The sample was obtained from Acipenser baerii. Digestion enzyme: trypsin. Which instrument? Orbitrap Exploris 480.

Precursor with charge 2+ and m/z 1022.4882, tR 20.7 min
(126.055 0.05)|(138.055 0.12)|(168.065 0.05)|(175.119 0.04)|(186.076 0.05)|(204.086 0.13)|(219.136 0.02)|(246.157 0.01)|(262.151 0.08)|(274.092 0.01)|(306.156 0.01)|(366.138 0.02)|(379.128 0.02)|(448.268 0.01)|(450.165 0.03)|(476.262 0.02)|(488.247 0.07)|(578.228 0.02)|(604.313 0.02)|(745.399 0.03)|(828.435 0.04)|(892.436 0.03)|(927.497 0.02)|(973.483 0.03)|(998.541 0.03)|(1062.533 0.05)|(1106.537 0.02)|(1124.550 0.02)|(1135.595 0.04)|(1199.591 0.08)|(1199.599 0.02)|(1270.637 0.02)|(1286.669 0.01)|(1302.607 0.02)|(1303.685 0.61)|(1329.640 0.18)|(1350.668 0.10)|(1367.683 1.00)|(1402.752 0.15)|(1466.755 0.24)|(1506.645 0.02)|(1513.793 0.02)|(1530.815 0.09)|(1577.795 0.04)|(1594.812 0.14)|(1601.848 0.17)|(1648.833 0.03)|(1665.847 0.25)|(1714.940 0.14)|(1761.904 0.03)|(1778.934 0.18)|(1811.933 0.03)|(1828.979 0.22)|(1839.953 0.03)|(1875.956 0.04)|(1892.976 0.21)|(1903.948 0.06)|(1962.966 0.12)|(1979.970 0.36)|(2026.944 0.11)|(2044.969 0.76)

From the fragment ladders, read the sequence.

Precursor: m/z 1022.4882; charge: 2+; neutral mass: 2042.962 Da.

y ions, from the C-terminus, starting at water plus a proton (19.018):
y1 175.119: +156.101 = R
y2 262.151: +87.032 = S
y4 488.247: +226.096 = perhaps E + P (order unknown)
y6 745.399: +257.152 = perhaps E + K, or R + T (order unknown)
y7 892.436: +147.037 = M(+15.99)
y9 1062.533: +170.097 = perhaps A + V, or G + L/I (order unknown)
y10 1199.599: +137.066 = H
y11 1270.637: +71.038 = A
y12 1367.683: +97.046 = P
y13 1466.755: +99.072 = V
y14 1594.812: +128.057 = Q
y15 1665.847: +71.035 = A
y16 1778.934: +113.087 = L/I
y17 1892.976: +114.042 = N
The whole peptide (MH+) lies 150.99 above the last y ion, matching C(+47.98)

The b series is read from the N-terminus and starts from a proton (1.007):
b 379.128: +378.121 = a gap (residues unknown)
b 450.165: +71.037 = A
b 578.228: +128.063 = Q

Sequence with mass gaps: C[Trioxidation]NLAQVPAH[170.097]M[Oxidation][257.152][226.096]SR. Mass does not tell L from I, so L stands for either.

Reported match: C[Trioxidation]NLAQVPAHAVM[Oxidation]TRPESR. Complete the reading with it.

170.097: AV, 170.106 by calculation
257.152: TR, 257.149 by calculation
226.096: PE, 226.095 by calculation
The whole peptide comes to 2042.963 Da, against 2042.962 measured.

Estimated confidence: 0.90
What each peak is: [(175.119, "y1"), (262.151, "y2"), (306.156, "internal-PAH"), (379.128, "b3"), (450.165, "b4"), (476.262, "internal-PAHAV"), (488.247, "y4"), (578.228, "b5"), (745.399, "y6"), (828.435, "y7-CH4SO"), (892.436, "y7"), (927.497, "y8-CH4SO"), (973.483, "y8-H2O"), (998.541, "y9-CH4SO"), (1062.533, "y9"), (1135.595, "y10-CH4SO"), (1199.599, "y10"), (1270.637, "y11"), (1303.685, "y12-CH4SO"), (1350.668, "y12-NH3"), (1367.683, "y12"), (1402.752, "y13-CH4SO"), (1466.755, "y13"), (1530.815, "y14-CH4SO"), (1577.795, "y14-NH3"), (1594.812, "y14"), (1601.848, "y15-CH4SO"), (1648.833, "y15-NH3"), (1665.847, "y15"), (1714.940, "y16-CH4SO"), (1761.904, "y16-NH3"), (1778.934, "y16"), (1828.979, "y17-CH4SO"), (1875.956, "y17-NH3"), (1892.976, "y17")]